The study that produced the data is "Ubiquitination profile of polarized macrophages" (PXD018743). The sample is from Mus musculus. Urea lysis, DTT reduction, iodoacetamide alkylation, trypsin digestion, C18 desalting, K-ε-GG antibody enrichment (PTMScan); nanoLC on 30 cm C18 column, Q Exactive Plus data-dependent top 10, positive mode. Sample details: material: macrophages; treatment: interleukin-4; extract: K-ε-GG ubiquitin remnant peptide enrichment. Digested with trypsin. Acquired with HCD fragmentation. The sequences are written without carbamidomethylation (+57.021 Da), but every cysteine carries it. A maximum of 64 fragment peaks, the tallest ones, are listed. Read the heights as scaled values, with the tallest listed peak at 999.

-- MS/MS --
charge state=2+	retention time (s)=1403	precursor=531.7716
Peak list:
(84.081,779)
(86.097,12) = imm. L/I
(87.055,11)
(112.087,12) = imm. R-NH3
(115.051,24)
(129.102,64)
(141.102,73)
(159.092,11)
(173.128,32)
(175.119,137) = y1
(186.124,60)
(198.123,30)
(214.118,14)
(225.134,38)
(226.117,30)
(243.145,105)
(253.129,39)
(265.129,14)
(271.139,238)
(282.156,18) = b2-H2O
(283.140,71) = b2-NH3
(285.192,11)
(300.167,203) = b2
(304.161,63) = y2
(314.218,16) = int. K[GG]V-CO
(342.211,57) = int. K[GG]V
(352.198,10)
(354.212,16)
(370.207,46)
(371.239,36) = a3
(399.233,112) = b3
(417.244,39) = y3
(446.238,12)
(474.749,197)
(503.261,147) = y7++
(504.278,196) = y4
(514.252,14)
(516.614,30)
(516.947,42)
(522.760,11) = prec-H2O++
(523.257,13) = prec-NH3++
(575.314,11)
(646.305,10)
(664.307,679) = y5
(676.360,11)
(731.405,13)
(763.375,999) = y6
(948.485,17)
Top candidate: GK[GG]VCSLER
Chance of being right: 0.99
Alternative assignments: none close
Modified residues: a diglycine remnant of ubiquitin on K2
Calculated mass: 1061.5288 Da
Error: -0.1 ppm
Bond coverage: 7 of 7
Protein: Spermatogenesis-defective protein 39 homolog (Vipas39, Q8BGQ1)
Organism: Mus musculus
Order not shown by the fragments: none